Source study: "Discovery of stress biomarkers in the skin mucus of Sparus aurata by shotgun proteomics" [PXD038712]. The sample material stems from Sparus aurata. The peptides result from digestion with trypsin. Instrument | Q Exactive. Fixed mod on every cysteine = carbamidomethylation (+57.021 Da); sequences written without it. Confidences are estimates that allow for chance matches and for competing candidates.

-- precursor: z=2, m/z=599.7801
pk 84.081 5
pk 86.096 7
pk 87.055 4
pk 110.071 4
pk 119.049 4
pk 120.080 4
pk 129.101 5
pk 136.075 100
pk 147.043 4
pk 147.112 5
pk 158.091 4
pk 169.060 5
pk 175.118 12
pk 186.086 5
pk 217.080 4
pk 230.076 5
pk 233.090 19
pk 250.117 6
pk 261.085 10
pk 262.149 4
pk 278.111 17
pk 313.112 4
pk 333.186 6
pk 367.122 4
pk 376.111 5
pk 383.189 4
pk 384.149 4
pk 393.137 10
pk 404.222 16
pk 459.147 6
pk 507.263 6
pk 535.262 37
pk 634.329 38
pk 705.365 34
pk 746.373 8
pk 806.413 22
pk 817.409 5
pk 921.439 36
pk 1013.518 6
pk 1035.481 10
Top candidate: YNDTAVMAASR
Estimated probability: 99%
Modified residues: none | Formula: C49H79N15O18S | Calculated mass: 1197.5448 Da | Share of listed intensity explained: 77% | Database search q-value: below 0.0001 | Residues whose order the peaks leave open: none
Ions assigned:
- imm(N), 87.06
- imm(Y), 136.08
- y(1)-NH3+, 158.09
- y(1)+, 175.12
- internal DT, 217.08
- internal ND, 230.08
- a(2)+, 250.12
- b(2)-NH3+, 261.09
- y(2)+, 262.15
- b(2)+, 278.11
- y(3)+, 333.19
- b(3)-NH3+, 376.11
- b(3)+, 393.14
- y(4)+, 404.22
- y(5)+, 535.26
- y(6)+, 634.33
- y(7)+, 705.37
- y(8)+, 806.41
- y(9)+, 921.44
- y(10)+, 1035.48